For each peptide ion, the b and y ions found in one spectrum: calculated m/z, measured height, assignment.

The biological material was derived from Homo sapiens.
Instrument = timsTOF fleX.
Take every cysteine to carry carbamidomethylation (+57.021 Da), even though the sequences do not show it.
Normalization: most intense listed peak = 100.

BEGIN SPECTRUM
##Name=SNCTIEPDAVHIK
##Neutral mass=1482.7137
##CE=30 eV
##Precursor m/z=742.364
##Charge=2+
m/e  RelativeIntensity  Ion
1224.531  65.2  b11
1122.615  45.7  y10
1021.568  89.1  y9
917.367  88.0  b8
908.484  85.9  y8
779.441  59.8  y7
705.287  52.2  b6
576.245  22.8  b5
463.161  56.5  b4
397.256  60.9  y3
362.113  100.0  b3
END SPECTRUM

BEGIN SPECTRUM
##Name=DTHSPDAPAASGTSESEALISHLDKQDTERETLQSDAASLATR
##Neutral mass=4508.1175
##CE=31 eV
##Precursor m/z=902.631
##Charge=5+
m/e  RelativeIntensity  Ion
1435.236  11.1  y26^2
1195.541  11.1  b24^2
963.417  12.3  b10
891.453  74.1  y9
724.290  85.2  b7
712.800  100.0  b15^2
618.357  37.0  y6
END SPECTRUM

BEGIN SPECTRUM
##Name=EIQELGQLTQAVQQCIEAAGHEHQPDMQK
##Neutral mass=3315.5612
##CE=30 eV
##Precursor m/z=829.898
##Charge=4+
m/e  RelativeIntensity  Ion
1348.606  15.6  y12
1310.695  16.2  b12
1211.627  24.7  b11
1203.550  37.7  y21^2
1153.026  30.5  y20^2
1149.511  27.9  y9
1140.589  34.4  b10
1088.997  36.4  y19^2
1053.478  43.5  y18^2
1012.531  24.7  b9
1003.944  100.0  y17^2
939.915  83.8  y16^2
911.483  44.2  b8
883.409  48.7  y7
875.885  83.8  y15^2
798.399  44.8  b7
739.328  48.7  y13^2
674.807  44.2  y12^2
670.341  42.8  b6
618.292  27.3  y5
613.319  42.8  b5
603.770  19.5  y10^2
500.235  60.4  b4
371.193  31.2  b3
243.134  37.7  b2
END SPECTRUM

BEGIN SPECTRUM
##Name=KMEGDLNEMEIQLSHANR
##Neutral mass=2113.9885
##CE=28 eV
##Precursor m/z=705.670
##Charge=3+
m/e  RelativeIntensity  Ion
1177.486  25.2  b10
1067.559  46.6  y9
1048.444  51.5  b9
993.954  67.0  y17^2
938.517  34.0  y8
917.403  41.7  b8
863.912  87.4  y15^2
835.402  49.5  y14^2
825.433  56.3  y7
788.361  40.8  b7
777.888  100.0  y13^2
697.374  68.0  y6
674.318  65.0  b6
599.803  8.7  y10^2
589.247  94.2  b10^2
584.290  53.4  y5
561.234  82.5  b5
497.258  56.3  y4
413.220  89.3  y7^2
389.185  69.9  b3
360.199  48.5  y3
END SPECTRUM